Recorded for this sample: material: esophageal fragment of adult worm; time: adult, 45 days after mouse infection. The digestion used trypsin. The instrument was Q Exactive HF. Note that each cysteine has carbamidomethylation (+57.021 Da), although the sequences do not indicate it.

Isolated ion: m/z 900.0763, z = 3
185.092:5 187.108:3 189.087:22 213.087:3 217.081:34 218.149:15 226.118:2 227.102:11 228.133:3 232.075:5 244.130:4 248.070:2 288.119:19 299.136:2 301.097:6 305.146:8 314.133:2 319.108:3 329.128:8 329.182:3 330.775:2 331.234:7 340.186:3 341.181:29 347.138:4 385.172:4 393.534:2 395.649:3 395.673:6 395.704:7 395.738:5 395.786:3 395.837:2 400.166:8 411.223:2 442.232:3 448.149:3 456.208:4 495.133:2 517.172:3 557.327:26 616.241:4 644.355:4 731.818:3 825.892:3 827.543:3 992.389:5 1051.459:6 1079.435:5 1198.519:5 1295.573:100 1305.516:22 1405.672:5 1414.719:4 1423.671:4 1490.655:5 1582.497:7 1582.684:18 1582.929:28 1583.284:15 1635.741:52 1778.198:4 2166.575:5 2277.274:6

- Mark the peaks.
  SP internal: 185.092
SV internal: 187.108
a2: 189.087
PD internal: 213.087
b2: 217.081
y2: 218.149
PE internal: 227.102
LN internal: 228.133
AC internal: 232.075
DK internal: 244.130
CS internal: 248.070
b3: 288.119
ACS-H2O internal: 301.097
TPD internal: 314.133
ACS internal: 319.108
CSV-H2O internal: 329.128
LNT internal: 329.182
y3: 331.234
PEI internal: 340.186
PDK internal: 341.181
CSV internal: 347.138
PEIA internal: 411.223
TPDK internal: 442.232
b4: 448.149
CCSS internal: 495.133
b5-H2O: 517.172
y5: 557.327
b6-H2O: 616.241
y6: 644.355
y9: 1051.459
y10: 1198.519
y11: 1295.573
y12-H2O: 1405.672
y12: 1423.671
y14: 1635.741

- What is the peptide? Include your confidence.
  SEACSVLNTTPDKPFCCSSPEIAK (very high, 99%)

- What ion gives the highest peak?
  For m/z 1295.573, the assignment is y11: the last 11 residues (PFCCSSPEIAK), charge 1+.